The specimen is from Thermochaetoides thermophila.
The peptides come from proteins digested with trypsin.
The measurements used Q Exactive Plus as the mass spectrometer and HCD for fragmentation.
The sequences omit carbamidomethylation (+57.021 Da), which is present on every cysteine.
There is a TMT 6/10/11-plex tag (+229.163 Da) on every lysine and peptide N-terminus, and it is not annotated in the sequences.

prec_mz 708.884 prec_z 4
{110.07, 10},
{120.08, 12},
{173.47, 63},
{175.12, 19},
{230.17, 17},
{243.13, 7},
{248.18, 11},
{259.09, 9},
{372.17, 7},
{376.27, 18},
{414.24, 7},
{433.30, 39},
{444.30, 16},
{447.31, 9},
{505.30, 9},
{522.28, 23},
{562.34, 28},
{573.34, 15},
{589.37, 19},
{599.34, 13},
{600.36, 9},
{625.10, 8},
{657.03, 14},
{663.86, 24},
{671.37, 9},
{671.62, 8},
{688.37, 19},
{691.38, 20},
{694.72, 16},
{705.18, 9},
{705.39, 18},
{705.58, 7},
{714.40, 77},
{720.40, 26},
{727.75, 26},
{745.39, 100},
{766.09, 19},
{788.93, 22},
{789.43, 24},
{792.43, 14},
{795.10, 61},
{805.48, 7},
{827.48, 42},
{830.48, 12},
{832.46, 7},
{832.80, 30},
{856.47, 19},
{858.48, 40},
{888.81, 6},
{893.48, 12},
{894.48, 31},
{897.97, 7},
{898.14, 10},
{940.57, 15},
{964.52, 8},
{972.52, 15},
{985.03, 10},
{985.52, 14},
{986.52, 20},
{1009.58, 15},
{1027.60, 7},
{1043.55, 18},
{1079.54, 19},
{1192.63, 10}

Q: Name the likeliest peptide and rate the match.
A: LGEANILSLEEELIDATTEEGK 0.99

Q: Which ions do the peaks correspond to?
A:
mz,ion
230.17,tag ion
372.17,int LEE
376.27,y1
433.30,y2
562.34,y3
600.36,b4
691.38,y4
714.40,b5
792.43,y5
827.48,b6
893.48,y6
940.57,b7
964.52,y7
1009.58,b8-18
1027.60,b8
1079.54,y8
1192.63,y9

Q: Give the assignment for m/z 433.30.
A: At m/z 433.30: y2, corresponding to the last 2 residues (GK), charge 1+.

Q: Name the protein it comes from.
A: Hsp90 chaperone protein kinase-targeting subunit (CTHT_0026190, G0S6B8, Chaetomium thermophilum), residues 448 to 469.

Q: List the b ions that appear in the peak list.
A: b4, b5, b6, b7 and b8.